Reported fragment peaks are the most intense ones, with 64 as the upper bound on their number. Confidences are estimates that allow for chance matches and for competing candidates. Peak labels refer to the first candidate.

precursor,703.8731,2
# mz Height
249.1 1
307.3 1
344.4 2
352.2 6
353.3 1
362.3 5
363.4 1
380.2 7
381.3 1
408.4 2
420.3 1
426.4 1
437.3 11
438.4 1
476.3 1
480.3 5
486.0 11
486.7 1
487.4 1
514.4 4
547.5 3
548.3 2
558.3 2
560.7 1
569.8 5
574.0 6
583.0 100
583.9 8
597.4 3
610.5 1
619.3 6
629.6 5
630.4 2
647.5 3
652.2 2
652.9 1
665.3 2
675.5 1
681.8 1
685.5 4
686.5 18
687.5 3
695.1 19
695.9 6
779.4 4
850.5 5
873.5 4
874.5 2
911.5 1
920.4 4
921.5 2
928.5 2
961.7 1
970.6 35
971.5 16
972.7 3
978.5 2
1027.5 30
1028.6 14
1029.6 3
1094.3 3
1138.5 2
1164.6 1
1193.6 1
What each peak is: a3 352.2, b3-18 362.3, b3-18+i 363.4, b3 380.2, b3+i 381.3, b4 or y8^2 437.3, y9^2 486.0, y10^2 514.4, y5 547.5, y11^2 583.0, y12^2 647.5, p-18^2 695.1, y8 873.5, y8+i 874.5, y9 970.6, y9+i 971.5, y10 1027.5, y10+i 1028.6
Proposed sequence: LEHGPPTQATVTR 0.99
Modifications: none
Calculated monoisotopic mass: 1405.7314 Da
Precursor mass error: +0.2 ppm
Explained intensity: 67%
Measured neutral mass: 1405.732 Da
Residues whose order the peaks leave open: P6-Q8, A9-R13

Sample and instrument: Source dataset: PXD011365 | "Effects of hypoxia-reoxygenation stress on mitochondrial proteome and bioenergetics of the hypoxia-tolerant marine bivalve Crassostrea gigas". Sample species: Magallana gigas. Sample details: material: gill mitochondria; extract: phosphoprotein-enriched mitochondrial proteins. Protein digestion was performed with trypsin. Fragment tolerance: 0.5 m/z.